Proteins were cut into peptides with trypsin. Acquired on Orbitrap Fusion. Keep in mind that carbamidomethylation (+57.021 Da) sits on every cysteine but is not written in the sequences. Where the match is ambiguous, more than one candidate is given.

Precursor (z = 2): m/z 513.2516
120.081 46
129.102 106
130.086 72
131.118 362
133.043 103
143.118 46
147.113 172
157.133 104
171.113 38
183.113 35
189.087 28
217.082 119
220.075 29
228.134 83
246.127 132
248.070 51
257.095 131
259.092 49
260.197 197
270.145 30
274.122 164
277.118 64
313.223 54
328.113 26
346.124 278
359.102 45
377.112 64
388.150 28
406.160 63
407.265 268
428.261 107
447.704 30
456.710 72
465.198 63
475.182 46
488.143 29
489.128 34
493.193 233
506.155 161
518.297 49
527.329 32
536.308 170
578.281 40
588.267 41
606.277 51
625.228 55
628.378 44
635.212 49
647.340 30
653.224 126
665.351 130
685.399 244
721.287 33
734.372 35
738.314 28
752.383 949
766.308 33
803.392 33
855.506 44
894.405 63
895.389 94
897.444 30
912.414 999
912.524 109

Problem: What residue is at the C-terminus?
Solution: K (lysine).

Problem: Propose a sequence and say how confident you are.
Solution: ICSEEFLK (prob. 99%)

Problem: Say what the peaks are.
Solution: 147.11 [y1], 260.20 [y2], 407.27 [y3], 536.31 [y4], 665.35 [y5], 752.38 [y6], 912.41 [y7], 456.71 [y7²⁺], 274.12 [b2], 766.31 [b6], 129.10 [y1-H2O], 130.09 [y1-NH3], 518.30 [y4-H2O], 647.34 [y5-H2O], 734.37 [y6-H2O], 894.41 [y7-H2O], 895.39 [y7-NH3], 447.70 [y7-H2O²⁺], 246.13 [a2], 738.31 [a6], 189.09 [int(SE-CO)], 217.08 [int(SE)], 220.08 [int(CS-CO)], 248.07 [int(CS)], 259.09 [int(EE)], 277.12 [int(EF)], 328.11 [int(SEE-H2O)], 346.12 [int(SEE)], 359.10 [int(CSE-H2O)], 377.11 [int(CSE)], 388.15 [int(EEF-H2O)], 406.16 [int(EEF)], 493.19 [int(SEEF)], 506.16 [int(CSEE)], 120.08 [F immonium], 133.04 [C(cam) immonium]

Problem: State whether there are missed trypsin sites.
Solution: No missed sites.

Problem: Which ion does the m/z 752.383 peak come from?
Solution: Ion: y6. m/z: 752.383. Corresponds to the last 6 residues (SEEFLK), charge 1+.